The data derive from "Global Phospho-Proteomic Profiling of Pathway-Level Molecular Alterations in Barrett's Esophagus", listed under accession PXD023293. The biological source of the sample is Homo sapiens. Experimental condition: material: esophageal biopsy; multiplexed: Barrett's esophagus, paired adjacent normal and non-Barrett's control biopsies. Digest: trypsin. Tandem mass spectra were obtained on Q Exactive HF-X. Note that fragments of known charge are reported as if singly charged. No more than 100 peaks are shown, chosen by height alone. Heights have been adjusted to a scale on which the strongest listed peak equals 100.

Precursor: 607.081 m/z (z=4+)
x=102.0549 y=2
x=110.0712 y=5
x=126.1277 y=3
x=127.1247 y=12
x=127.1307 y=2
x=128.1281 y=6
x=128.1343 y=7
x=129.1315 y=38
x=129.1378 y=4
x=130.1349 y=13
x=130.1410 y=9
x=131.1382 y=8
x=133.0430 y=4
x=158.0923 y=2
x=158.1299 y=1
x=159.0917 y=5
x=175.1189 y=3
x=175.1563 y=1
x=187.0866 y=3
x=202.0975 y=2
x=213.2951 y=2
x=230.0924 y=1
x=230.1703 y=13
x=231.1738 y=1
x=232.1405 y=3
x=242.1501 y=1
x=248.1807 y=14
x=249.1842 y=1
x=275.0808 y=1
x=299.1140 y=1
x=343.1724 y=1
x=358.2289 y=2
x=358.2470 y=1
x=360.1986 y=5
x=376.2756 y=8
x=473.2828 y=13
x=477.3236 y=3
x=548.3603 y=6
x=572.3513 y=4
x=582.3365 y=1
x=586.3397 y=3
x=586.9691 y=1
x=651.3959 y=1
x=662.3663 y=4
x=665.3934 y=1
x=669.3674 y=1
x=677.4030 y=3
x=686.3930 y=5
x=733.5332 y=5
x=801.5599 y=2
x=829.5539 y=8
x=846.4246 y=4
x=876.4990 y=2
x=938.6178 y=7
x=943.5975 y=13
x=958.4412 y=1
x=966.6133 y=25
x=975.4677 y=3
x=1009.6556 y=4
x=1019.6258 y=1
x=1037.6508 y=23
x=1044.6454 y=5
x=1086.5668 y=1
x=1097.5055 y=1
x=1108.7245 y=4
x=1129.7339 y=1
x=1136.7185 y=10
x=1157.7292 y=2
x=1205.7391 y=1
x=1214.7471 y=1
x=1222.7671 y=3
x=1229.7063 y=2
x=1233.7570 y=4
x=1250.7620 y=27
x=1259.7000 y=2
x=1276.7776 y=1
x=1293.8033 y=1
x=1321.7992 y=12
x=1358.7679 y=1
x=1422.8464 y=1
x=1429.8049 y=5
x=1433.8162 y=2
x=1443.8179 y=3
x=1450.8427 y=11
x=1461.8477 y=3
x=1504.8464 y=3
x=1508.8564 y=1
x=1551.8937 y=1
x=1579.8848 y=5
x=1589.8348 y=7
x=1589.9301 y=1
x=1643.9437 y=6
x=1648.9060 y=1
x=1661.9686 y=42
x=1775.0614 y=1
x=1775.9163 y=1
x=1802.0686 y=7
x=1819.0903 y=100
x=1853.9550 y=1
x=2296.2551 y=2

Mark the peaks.
175.1189 is y1, 232.1405 is y2, 360.1986 is y3, 473.2828 is y4, 572.3513 is y5, 686.3930 is y6, 846.4246 is y7, 975.4677 is y8, 829.5539 is b3, 966.6133 is b4, 1037.6508 is b5, 1136.7185 is b6, 1250.7620 is b7, 1321.7992 is b8, 1450.8427 is b9, 1579.8848 is b10, 1853.9550 is b12, 158.0923 is y1-NH3, 343.1724 is y3-NH3, 669.3674 is y6-NH3, 958.4412 is y8-NH3, 1433.8162 is b9-NH3, 801.5599 is a3, 938.6178 is a4, 1009.6556 is a5, 1108.7245 is a6, 1222.7671 is a7, 1293.8033 is a8, 1422.8464 is a9, 1551.8937 is a10, 102.0549 is immonium E, 110.0712 is immonium H, 133.0430 is immonium C(cam), 230.1703 is tag ion, 126.1277 is tag reporter, 127.1247 is tag reporter, 127.1307 is tag reporter, 128.1281 is tag reporter, 128.1343 is tag reporter, 129.1315 is tag reporter, 129.1378 is tag reporter, 130.1349 is tag reporter, 130.1410 is tag reporter, 131.1382 is tag reporter, 231.1738 is tag ion M+1

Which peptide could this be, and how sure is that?
[TMT6plex]-EK[TMT6plex]LHAVNAEEC[Carbamidomethyl]NVLQGR, probability 0.99

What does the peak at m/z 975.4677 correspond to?
The annotation at m/z 975.4677 is y8, which stands for the last 8 residues (ECNVLQGR), charge 1+.